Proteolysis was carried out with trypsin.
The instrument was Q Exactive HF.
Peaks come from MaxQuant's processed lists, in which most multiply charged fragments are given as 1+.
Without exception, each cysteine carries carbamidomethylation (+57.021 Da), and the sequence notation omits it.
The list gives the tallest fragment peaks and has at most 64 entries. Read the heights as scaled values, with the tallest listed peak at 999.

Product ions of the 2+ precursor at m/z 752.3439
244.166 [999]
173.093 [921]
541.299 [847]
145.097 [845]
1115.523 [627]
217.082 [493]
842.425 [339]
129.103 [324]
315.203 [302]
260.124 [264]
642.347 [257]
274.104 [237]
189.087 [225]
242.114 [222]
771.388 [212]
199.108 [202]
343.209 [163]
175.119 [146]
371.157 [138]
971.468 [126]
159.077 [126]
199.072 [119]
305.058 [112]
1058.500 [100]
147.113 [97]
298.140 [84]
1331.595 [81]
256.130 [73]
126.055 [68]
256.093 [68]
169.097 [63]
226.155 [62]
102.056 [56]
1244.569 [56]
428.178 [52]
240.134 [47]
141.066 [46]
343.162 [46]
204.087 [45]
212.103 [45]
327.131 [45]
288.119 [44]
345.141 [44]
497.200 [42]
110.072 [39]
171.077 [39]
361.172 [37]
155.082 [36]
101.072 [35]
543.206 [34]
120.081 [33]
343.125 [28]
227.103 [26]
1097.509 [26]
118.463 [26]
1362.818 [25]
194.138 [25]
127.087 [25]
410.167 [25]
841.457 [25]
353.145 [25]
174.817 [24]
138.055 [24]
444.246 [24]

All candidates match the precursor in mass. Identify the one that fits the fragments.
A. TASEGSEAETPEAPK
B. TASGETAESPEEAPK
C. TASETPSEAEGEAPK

A, i.e. TASEGSEAETPEAPK. Matched b and y fragment ions: 15 for A, 9 for B and 9 for C.

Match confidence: very high
Annotation:
m/z 244.166: y2
m/z 173.093: b2
m/z 541.299: y5
m/z 145.097: a2
m/z 1115.523: y11
m/z 217.082: int(SE)
m/z 842.425: y8
m/z 129.103: y1-H2O
m/z 315.203: y3
m/z 260.124: b3
m/z 642.347: y6
m/z 274.104: int(SEG)
m/z 189.087: int(SE-CO)
m/z 242.114: b3-H2O
m/z 771.388: y7
m/z 199.108: int(TP)
m/z 371.157: b4-H2O
m/z 971.468: y9
m/z 159.077: int(AS)
m/z 199.072: int(SE-H2O)
m/z 1058.500: y10
m/z 147.113: y1
m/z 298.140: int(PEA)
m/z 1331.595: y13
m/z 256.093: int(SEG-H2O)
m/z 169.097: int(AP)
m/z 226.155: y2-H2O
m/z 102.056: immonium E
m/z 1244.569: y12
m/z 428.178: b5-H2O
m/z 141.066: int(AS-H2O)
m/z 288.119: int(ASE)
m/z 345.141: int(ASEG)
m/z 155.082: b2-H2O
m/z 227.103: int(PE)
m/z 1097.509: y11-H2O
m/z 444.246: y4